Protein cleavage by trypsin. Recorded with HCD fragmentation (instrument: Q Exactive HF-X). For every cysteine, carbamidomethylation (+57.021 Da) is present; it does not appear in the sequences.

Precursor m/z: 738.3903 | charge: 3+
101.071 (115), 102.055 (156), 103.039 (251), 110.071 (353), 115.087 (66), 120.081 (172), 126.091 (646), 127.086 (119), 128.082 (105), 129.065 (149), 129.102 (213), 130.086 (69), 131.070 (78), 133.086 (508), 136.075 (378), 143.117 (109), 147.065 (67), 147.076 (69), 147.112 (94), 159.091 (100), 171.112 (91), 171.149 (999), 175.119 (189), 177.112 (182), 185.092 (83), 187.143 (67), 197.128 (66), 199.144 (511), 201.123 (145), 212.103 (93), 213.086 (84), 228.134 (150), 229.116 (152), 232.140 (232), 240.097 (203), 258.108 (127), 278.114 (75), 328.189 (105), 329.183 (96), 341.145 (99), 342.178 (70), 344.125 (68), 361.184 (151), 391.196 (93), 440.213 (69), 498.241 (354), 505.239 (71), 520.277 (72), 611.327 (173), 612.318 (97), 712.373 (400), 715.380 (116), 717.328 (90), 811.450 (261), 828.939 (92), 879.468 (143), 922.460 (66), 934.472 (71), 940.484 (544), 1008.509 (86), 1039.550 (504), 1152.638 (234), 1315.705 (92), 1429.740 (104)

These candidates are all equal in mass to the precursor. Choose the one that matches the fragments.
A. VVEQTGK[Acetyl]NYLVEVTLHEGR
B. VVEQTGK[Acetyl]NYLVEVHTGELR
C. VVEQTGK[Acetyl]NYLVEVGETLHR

A: VVEQTGK[Acetyl]NYLVEVTLHEGR. How many b and y ions match? 18 for A, 14 for B and 14 for C.

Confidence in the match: almost certain
Assigned peaks: imm Q 101.071, imm E 102.055, imm H 110.071, imm K(ac)-NH3 126.091, imm Y 136.075, imm K(ac) 143.117, a2 171.149, y1 175.119, b2 199.144, int. VT 201.123, int. GK[Acetyl] 228.134, int. VE 229.116, y2 232.140, int. EQ-H2O 240.097, int. EQ 258.108, int. NY 278.114, b3 328.189, int. TGK[Acetyl] 329.183, int. GK[Acetyl]N 342.178, y3 361.184, int. NYL 391.196, y4 498.241, int. GK[Acetyl]NY 505.239, y9 2+ 520.277, y5 611.327, y6 712.373, y12 2+ 715.380, y7 811.450, y14 2+ 828.939, y15 2+ 879.468, y8 940.484, y9 1039.550, y10 1152.638, y11 1315.705, y12 1429.740